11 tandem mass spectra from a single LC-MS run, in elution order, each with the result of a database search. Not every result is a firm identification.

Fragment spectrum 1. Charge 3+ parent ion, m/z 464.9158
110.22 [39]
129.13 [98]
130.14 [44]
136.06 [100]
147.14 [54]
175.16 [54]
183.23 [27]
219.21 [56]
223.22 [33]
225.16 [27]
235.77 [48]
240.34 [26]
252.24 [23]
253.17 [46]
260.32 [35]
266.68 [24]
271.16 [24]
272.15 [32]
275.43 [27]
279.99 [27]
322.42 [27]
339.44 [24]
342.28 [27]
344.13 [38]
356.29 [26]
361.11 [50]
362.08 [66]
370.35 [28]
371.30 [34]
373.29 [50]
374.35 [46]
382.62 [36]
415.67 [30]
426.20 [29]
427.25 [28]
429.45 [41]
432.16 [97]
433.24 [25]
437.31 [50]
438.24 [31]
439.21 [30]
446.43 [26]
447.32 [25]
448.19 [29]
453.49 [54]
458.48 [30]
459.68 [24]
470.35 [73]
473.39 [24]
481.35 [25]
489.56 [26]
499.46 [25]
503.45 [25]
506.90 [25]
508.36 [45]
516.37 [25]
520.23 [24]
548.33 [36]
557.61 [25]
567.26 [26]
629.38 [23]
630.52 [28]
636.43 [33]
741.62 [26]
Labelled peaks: 110.22 (immonium H), 147.14 (y1), 219.21 (b3²⁺), 260.32 (y2), 370.35 (y3-H2O), 437.31 (b3), 503.45 (b8²⁺), 508.36 (b4), 516.37 (y4), 636.43 (b5)
Candidate peptides: {"[Formyl]-RHDAQQLQQLK": "likely, 80%"}

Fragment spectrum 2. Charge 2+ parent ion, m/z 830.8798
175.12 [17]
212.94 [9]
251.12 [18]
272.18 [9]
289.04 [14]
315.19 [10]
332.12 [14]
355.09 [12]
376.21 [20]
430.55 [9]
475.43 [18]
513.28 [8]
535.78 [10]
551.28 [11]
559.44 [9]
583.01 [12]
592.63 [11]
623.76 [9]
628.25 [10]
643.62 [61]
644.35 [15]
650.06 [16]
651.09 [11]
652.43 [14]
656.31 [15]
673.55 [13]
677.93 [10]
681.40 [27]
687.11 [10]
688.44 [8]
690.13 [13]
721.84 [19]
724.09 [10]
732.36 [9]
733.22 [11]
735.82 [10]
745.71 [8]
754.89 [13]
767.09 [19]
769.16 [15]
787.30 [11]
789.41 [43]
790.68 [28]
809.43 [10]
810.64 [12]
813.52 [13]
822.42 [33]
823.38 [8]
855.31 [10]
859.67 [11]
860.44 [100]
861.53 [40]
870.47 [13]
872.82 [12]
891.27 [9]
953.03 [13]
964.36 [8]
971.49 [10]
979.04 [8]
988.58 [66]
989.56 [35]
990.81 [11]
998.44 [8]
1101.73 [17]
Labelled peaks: 175.12 (b2 or y1), 272.18 (b3-NH3 or y2-H2O), 289.04 (b3), 376.21 (b4), 475.43 (y5), 643.62 (y14²⁺), 656.31 (b7-NH3), 673.55 (b7), 687.11 (y15²⁺), 732.36 (y8), 789.41 (y9), 860.44 (y10), 861.53 (y10 M+1), 971.49 (y11-NH3), 988.58 (y11), 989.56 (y11 M+1), 1101.73 (y12)
Candidate peptides: {"SSNSPSLQAGGAEGAGDR": "near certain, 99%"}
Mods: none | Error: +0.1 ppm

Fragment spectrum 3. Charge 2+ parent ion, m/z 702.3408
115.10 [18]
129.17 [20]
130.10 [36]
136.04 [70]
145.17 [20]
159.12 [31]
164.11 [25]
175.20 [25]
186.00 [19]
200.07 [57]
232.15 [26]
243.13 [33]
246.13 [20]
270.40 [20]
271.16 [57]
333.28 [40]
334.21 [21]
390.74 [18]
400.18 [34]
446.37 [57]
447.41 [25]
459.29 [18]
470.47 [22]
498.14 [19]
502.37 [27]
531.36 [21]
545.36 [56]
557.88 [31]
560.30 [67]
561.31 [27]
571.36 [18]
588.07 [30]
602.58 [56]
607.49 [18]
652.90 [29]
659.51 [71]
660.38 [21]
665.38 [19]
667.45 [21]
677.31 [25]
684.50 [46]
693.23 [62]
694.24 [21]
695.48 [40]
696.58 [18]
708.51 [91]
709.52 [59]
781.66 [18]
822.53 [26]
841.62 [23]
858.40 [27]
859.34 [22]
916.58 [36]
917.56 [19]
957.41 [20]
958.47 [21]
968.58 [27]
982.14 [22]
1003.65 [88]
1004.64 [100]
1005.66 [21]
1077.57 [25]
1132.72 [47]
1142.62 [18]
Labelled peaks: 175.20 (y1), 333.28 (b3), 446.37 (y4 or b4), 560.30 (y5), 561.31 (y5 M+1), 571.36 (b6-NH3), 659.51 (b7), 660.38 (b7 M+1), 693.23 (precursor-H2O²⁺), 957.41 (b10 or y10)
Candidate peptides: {"DNCLAAAALNGVDR picked at isotope +1": "toss-up, 40%"}

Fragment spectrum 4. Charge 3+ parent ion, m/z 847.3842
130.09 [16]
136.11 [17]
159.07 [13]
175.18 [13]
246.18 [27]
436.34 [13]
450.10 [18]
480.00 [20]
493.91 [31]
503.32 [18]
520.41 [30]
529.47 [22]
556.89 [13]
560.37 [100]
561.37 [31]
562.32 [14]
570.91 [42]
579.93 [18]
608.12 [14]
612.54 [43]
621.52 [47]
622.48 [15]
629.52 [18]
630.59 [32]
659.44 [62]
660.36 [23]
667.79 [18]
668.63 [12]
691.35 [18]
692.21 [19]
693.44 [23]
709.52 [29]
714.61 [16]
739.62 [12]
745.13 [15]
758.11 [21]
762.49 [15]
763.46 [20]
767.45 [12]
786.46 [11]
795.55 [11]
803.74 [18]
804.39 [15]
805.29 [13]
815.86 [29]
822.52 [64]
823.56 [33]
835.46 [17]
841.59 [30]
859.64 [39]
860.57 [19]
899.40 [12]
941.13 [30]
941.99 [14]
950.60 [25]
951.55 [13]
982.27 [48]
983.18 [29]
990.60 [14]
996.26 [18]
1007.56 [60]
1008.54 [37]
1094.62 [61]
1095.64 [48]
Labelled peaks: 175.18 (y1), 246.18 (y2), 503.32 (y4), 803.74 (y14²⁺), 804.39 (y7)
Candidate peptides: {"QEKEDSDTFQGEGHFSVDEKAR picked at isotope +1": "long shot, 35%"}

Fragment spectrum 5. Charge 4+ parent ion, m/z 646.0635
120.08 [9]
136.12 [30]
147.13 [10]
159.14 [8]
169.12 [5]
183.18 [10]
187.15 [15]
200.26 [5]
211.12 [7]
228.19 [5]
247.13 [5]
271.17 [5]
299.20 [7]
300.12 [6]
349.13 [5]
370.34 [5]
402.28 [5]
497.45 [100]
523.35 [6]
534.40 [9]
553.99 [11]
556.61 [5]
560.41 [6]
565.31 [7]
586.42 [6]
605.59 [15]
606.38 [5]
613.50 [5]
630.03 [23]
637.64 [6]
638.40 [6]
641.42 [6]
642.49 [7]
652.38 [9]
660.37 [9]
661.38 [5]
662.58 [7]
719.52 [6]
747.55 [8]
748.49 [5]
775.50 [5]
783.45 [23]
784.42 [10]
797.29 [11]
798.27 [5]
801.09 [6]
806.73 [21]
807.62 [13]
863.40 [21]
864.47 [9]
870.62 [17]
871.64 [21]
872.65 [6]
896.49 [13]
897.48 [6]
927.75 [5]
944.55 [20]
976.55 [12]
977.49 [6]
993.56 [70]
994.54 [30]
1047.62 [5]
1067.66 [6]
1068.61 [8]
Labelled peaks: 120.08 (immonium F), 136.12 (immonium Y), 147.13 (y1), 630.03 (b11²⁺), 662.58 (y11²⁺), 719.52 (y12²⁺), 797.29 (y14²⁺), 927.75 (y16²⁺), 976.55 (y8), 977.49 (y8 M+1)
Candidate peptides: {"YPDSHQLFVGNLPHDIDEN[Deamidated]ELK": "likely, 70%", "YPDSHQLFVGN[Deamidated]LPHDIDENELK": "long shot, 5%", "YPDSHQLFVGNLPHDIDENELK picked at isotope +1": "long shot, 5%"}

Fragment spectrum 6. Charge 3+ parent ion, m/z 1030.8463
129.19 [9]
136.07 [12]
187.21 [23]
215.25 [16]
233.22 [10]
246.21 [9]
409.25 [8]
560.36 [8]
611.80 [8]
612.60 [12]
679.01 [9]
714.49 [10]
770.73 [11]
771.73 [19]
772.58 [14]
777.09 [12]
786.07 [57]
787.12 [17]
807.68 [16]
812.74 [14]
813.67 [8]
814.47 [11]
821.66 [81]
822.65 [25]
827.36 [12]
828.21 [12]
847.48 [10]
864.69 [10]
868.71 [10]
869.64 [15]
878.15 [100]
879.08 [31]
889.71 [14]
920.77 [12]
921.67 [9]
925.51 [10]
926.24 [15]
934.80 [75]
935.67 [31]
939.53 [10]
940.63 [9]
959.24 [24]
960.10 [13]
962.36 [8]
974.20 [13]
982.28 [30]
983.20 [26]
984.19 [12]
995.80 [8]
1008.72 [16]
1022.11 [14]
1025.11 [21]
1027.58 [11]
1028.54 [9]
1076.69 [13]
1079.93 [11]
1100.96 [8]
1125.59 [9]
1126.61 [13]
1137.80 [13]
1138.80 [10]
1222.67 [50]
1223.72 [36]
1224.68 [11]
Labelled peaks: 129.19 (y1-H2O), 136.07 (immonium Y), 187.21 (a2), 215.25 (b2), 246.21 (y2), 409.25 (y3), 611.80 (y12²⁺), 786.07 (b14²⁺), 821.66 (b15²⁺), 878.15 (b16²⁺), 925.51 (b17-H2O²⁺ or y26³⁺), 934.80 (b17²⁺), 939.53 (y9), 974.20 (b18-H2O²⁺), 982.28 (b28³⁺), 995.80 (y19²⁺), 1125.59 (y11), 1222.67 (y12), 1223.72 (y12 M+1)
Candidate peptides: {"TLTSQDDKPLNYGHALLPGEGAAMAEYVK picked at isotope +1": "very likely, 85%"}
Mods: none

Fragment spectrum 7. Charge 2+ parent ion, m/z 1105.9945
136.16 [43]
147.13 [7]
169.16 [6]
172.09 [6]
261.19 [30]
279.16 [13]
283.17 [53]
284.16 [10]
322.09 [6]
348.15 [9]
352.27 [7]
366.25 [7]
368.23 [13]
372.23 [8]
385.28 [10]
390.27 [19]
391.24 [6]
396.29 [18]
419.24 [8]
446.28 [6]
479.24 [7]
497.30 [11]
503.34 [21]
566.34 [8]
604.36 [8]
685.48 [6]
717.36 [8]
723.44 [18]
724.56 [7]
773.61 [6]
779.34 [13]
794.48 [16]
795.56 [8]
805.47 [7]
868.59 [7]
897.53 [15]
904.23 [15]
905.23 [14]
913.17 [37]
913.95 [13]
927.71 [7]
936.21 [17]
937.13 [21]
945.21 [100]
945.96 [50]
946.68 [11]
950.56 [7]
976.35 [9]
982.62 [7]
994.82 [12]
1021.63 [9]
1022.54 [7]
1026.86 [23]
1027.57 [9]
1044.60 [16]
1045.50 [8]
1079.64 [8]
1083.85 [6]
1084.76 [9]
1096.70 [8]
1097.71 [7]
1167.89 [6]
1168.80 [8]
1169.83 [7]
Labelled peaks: 136.16 (immonium Y), 147.13 (y1), 261.19 (y3), 322.09 (b3), 372.23 (y4-H2O), 390.27 (y4), 419.24 (b4), 503.34 (y5), 604.36 (b6), 717.36 (b7), 723.44 (y7), 724.56 (y7 M+1), 794.48 (y8), 795.56 (y8 M+1), 868.59 (y16²⁺), 897.53 (y9), 945.21 (y18²⁺), 1044.60 (y10), 1045.50 (y10 M+1)
Candidate peptides: {"SAYPGQITSN[+0.9840]M[+15.9949]FCAGYLEGGK": "likely, 70%", "SAYPGQITSNM[+15.9949]FCAGYLEGGK picked at isotope +1": "long shot, 15%"}
The extra dalton could be deamidation or an isotope peak.

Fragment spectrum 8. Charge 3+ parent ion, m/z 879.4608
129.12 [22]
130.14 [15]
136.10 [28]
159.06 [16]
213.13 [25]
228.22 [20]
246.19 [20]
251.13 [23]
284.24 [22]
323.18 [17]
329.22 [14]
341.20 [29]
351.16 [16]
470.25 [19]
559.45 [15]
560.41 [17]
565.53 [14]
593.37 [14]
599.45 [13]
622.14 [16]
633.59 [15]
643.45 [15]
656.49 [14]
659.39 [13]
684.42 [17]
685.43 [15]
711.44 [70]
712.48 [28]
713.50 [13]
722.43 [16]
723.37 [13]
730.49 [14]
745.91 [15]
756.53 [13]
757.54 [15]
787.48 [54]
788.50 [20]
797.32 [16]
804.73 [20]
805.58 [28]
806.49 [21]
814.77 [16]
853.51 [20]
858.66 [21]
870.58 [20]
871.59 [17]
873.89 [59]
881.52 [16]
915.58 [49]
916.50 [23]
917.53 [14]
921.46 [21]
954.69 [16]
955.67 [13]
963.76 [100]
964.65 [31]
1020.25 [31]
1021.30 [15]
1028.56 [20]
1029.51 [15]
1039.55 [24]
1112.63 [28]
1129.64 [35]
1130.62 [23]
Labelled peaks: 213.13 (b2), 228.22 (y2-H2O), 246.19 (y2), 284.24 (b3), 323.18 (b4-H2O), 341.20 (b4), 470.25 (b5), 565.53 (y10²⁺), 593.37 (y5), 633.59 (b12²⁺), 711.44 (b7), 712.48 (b7 M+1), 730.49 (y6), 787.48 (y7), 788.50 (y7 M+1), 858.66 (y15²⁺), 873.89 (precursor-H2O³⁺), 915.58 (y8), 916.50 (y8 M+1), 963.76 (y17²⁺), 1020.25 (y18²⁺), 1028.56 (y9), 1029.51 (y9 M+1), 1112.63 (y10-NH3), 1129.64 (y10), 1130.62 (y10 M+1)
Candidate peptides: {"[Formyl]-IAAGEKIPLSQEEITLQGHAFEAR": "very likely, 85%"}
Mods: formylation on the N-terminus | Error: -0.0 ppm

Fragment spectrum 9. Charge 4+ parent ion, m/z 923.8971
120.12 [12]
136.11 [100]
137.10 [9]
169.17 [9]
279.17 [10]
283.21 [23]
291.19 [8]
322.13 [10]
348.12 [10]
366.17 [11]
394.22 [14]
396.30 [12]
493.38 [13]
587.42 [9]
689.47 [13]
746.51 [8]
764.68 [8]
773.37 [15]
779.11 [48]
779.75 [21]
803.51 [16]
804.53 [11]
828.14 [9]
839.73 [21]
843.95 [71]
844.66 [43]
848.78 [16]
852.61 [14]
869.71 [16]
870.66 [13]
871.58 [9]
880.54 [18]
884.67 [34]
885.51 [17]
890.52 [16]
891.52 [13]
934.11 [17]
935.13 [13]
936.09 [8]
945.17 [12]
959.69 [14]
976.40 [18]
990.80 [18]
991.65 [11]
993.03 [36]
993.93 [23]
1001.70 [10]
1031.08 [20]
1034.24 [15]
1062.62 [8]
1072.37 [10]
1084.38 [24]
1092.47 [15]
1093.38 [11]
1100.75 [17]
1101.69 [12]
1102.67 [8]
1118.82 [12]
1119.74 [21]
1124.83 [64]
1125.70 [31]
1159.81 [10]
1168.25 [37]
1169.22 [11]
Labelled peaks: none made
Candidate peptides: not identified

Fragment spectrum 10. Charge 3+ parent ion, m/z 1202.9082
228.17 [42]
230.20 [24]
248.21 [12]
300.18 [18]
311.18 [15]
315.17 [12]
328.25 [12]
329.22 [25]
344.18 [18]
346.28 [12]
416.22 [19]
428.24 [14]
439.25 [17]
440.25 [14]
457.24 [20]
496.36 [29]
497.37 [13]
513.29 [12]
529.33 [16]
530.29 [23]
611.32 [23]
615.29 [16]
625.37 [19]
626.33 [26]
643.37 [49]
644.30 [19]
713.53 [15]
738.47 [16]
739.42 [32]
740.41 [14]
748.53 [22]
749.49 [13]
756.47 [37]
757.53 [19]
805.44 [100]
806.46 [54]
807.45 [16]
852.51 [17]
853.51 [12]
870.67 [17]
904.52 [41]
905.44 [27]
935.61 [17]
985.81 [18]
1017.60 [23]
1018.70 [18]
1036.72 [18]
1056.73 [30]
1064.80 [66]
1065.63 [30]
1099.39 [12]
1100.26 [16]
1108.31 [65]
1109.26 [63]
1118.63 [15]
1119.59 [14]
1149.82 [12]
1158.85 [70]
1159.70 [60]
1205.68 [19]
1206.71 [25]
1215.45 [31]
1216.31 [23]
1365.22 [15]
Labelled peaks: none made
Candidate peptides: no reliable match

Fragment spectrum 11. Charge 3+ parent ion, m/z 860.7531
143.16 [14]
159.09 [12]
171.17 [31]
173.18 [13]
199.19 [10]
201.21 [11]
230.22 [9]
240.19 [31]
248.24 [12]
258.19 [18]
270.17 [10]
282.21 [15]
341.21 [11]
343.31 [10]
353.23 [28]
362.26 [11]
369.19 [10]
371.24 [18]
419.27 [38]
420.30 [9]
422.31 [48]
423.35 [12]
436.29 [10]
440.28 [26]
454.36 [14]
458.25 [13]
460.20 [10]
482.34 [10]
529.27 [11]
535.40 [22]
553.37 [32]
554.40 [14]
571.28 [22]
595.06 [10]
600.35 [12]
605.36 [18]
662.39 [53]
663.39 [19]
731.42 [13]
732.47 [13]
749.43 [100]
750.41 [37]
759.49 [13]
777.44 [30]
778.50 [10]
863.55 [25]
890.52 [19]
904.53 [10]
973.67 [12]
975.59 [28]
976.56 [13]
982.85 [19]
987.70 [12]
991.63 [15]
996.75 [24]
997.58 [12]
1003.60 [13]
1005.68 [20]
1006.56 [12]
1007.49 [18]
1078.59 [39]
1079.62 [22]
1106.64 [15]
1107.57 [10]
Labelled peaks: none made
Candidate peptides: none found

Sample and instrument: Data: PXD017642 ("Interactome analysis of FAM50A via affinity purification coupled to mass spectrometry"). organism=Homo sapiens. Experimental condition: strain: HEK-293T/17; material: cells, whole-cell extract; extract: streptavidin affinity purification, on-bead tryptic digest. The sample was digested using trypsin. Mass spectrometer: Orbitrap Fusion. Fragmentation method: HCD. Fragment m/z values are accurate only to about 0.5.